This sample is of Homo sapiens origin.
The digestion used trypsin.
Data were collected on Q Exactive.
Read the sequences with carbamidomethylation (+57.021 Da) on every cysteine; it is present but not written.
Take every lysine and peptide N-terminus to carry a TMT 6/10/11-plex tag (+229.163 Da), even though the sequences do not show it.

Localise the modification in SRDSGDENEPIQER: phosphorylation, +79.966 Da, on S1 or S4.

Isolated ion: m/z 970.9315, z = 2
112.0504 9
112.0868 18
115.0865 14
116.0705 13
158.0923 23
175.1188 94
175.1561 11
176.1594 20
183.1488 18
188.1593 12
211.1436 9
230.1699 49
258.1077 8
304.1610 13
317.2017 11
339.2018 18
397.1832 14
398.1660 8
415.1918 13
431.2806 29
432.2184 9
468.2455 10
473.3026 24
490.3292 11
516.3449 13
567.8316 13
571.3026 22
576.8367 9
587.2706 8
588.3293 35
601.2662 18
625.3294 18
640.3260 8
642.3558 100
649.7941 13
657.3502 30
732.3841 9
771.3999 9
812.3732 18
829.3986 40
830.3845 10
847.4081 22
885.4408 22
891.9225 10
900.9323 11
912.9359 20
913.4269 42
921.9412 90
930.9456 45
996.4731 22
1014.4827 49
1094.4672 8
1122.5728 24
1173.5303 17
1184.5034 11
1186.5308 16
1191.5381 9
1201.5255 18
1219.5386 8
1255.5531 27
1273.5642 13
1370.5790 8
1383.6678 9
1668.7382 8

On the basis of b(1) at 317.2017, b(2) at 473.3026 and b(3) at 588.3293, the site that fits is S4, not S1. The site is S4: SRDS[Phospho]GDENEPIQER.

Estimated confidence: very strong, 99%
Identified fragments: imm(R-NH3) (112.0868); y(1)-NH3 (158.0923); y(1) (175.1188); int(PI-CO) (183.1488); int(PI) (211.1436); cleaved tag (230.1699); int(QE) (258.1077); y(2) (304.1610); b(1) (317.2017); int(PIQ) (339.2018); y(3)-NH3 (415.1918); y(3) (432.2184); int(EPIQ) (468.2455); b(2) (473.3026); b(3)-NH3 (571.3026); b(3) (588.3293); b(9)-H3PO4 2+ (601.2662); y(5)-NH3 (625.3294); y(5) (642.3558); b(10)-H3PO4 2+ (649.7941); b(4)-H3PO4 (657.3502); y(6) (771.3999); b(6)-H3PO4 (829.3986); y(7) (885.4408); prec-H3PO4 2+ (921.9412); y(8)-H2O (996.4731); y(8) (1014.4827); y(10) (1186.5308); b(9)-H3PO4 (1201.5255); y(11)-H3PO4 (1255.5531); y(12)-H3PO4 (1370.5790)